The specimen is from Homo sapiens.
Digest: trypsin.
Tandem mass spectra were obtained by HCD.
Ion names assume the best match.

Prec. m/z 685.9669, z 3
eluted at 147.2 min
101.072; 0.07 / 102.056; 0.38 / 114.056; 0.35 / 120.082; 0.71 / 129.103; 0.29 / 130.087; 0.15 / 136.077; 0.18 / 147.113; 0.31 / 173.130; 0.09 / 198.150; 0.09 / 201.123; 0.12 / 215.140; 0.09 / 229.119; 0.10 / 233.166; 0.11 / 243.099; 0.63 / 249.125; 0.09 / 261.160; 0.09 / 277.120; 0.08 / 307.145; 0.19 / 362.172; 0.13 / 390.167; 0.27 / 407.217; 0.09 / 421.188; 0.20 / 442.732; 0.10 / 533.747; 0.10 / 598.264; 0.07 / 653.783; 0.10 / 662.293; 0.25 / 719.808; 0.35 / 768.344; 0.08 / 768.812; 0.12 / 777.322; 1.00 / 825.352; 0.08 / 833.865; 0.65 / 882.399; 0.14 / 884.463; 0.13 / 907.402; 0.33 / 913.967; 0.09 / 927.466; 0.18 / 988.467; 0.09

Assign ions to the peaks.
- 147.113: y1+
- 307.145: y2+
- 421.188: y3+
- 533.747: y8++
- 598.264: y9++
- 662.293: y10++
- 719.808: y11++
- 777.322: y12++
- 833.865: y13++
- 907.402: y14++
- 114.056: b1+
- 243.099: b2+
- 390.167: b3+
- 129.103: y1-H2O+
- 130.087: y1-NH3+
- 653.783: y10-NH3++
- 768.812: y12-NH3++
- 825.352: y13-NH3++
- 362.172: a3+
- 201.123: internal LD-CO
- 229.119: internal LD
- 233.166: internal FL-CO
- 249.125: internal EF-CO
- 261.160: internal FL
- 277.120: internal EF
- 101.072: immonium Q
- 102.056: immonium E
- 120.082: immonium F

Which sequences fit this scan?
* (ac)-AEFLDDQETRLC(cam)DNC(cam)K - 99%

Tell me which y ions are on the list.
y1, y2, y3, y8, y9, y10, y11, y12, y13 and y14.

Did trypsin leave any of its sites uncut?
1 (after R10).

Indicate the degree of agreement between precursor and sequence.
The m/z calculates to 685.9631, so the error is +5.6 ppm.

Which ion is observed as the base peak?
The peak at m/z 777.322 belongs to y12++, i.e. the last 12 residues (DDQETRLCDNCK), charge 2+.